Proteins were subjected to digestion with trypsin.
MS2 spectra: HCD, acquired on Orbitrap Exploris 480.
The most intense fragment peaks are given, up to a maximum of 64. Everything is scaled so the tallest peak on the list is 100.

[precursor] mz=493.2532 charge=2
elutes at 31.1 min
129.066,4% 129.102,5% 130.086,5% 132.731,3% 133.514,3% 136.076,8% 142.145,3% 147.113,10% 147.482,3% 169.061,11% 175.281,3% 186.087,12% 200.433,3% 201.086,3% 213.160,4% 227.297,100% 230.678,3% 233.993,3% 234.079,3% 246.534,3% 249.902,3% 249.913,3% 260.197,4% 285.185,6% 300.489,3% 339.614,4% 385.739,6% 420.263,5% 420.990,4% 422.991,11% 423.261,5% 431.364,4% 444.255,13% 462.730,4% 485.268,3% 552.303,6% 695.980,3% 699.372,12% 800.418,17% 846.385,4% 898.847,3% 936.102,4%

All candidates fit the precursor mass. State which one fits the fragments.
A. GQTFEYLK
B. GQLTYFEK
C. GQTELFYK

A: GQTFEYLK.

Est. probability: 0.99
Assigned peaks: y1-H2O 129.102, y1-NH3 130.086, Imm-Y 136.076, y1 147.113, b2-NH3 169.061, b2 186.087, y2 260.197, y3 423.261, y4 552.303, y5 699.372, y6 800.418